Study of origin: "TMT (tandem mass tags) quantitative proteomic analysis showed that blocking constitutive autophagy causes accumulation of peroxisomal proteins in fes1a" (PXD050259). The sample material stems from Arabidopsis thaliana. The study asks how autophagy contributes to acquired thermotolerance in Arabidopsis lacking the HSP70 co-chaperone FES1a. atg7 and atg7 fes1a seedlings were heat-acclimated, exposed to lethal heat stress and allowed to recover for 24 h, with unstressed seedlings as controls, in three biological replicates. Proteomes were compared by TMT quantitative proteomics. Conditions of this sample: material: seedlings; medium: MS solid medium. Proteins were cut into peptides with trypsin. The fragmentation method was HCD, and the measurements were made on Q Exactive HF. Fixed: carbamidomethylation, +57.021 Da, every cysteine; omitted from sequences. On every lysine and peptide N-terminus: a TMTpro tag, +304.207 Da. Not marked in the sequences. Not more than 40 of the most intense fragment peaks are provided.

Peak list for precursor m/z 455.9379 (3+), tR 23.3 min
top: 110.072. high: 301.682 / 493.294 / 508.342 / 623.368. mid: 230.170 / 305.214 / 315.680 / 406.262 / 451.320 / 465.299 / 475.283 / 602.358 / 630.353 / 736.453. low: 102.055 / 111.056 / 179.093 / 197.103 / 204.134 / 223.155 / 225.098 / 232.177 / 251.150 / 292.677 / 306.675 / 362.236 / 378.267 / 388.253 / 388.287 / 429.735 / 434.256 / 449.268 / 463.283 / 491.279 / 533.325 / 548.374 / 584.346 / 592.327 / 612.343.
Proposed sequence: TSHLDGK
Est. probability: 0.99
Modified residues: only the fixed ones
Mass error: +0.7 ppm
Matched intensity: 81%
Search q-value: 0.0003
Observed mass: 1364.792 Da
Order not shown by the fragments: none
Identified fragments:
  451.320 y1
  508.342 y2
  623.368 y3
  736.453 y4
  406.262 b1
  493.294 b2
  630.353 b3
  315.680 b3++
  429.735 b5++
  475.283 b2-H2O
  612.343 b3-H2O
  306.675 b3-H2O++
  378.267 a1
  465.299 a2
  602.358 a3
  197.103 int. SH-CO
  223.155 int. HL-CO
  225.098 int. SH
  251.150 int. HL
  110.072 immonium H
  305.214 whole tag